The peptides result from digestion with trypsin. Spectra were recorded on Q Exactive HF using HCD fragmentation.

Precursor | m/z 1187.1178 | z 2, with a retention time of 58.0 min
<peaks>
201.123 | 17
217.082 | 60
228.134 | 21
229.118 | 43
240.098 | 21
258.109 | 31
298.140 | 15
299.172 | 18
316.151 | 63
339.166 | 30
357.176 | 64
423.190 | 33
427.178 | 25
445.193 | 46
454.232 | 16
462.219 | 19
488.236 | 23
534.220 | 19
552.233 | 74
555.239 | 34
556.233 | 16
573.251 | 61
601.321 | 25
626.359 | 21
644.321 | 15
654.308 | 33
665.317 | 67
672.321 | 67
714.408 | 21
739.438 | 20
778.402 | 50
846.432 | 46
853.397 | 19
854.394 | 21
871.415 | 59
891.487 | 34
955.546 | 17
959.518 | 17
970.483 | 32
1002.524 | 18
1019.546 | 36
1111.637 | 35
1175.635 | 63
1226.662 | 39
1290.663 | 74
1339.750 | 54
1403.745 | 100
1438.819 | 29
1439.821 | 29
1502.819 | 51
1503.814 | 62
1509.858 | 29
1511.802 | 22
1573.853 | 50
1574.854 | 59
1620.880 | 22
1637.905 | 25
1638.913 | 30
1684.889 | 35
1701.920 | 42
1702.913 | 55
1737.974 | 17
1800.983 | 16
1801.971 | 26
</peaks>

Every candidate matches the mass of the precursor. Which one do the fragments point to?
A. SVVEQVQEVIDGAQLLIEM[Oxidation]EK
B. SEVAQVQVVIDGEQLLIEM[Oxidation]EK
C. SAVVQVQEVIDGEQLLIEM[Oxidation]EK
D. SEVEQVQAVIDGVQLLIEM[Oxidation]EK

Option D: SEVEQVQAVIDGVQLLIEM[Oxidation]EK. Matched b and y ions: 6 for A, 8 for B, 6 for C and 20 for D.

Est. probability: 99%
Explained peaks: 201.123 is int(EV-CO), 217.082 is b2, 228.134 is int(QV), 229.118 is int(EV), 240.098 is int(EQ-H2O), 258.109 is int(EQ), 298.140 is b3-H2O, 299.172 is int(VQA), 316.151 is b3, 339.166 is int(VEQ-H2O), 357.176 is int(VEQ), 423.190 is y3, 445.193 is b4, 488.236 is y4-CH4SO, 534.220 is y4-H2O, 552.233 is y4, 555.239 is b5-H2O, 573.251 is b5, 601.321 is y5-CH4SO, 644.321 is a6, 654.308 is b6-H2O, 665.317 is y5, 672.321 is b6, 714.408 is y6-CH4SO, 778.402 is y6, 854.394 is b8-NH3, 871.415 is b8, 891.487 is y7, 955.546 is y8-CH4SO, 970.483 is b9, 1002.524 is y8-NH3, 1019.546 is y8, 1111.637 is y10-CH4SO, 1175.635 is y10, 1226.662 is y11-CH4SO, 1290.663 is y11, 1339.750 is y12-CH4SO, 1403.745 is y12, 1438.819 is y13-CH4SO, 1439.821 is y13-CH4SO isotope, 1502.819 is y13, 1503.814 is y13 isotope, 1509.858 is y14-CH4SO, 1573.853 is y14, 1574.854 is y14 isotope, 1637.905 is y15-CH4SO, 1638.913 is y15-CH4SO isotope, 1684.889 is y15-NH3, 1701.920 is y15, 1702.913 is y15 isotope, 1800.983 is y16, 1801.971 is y16 isotope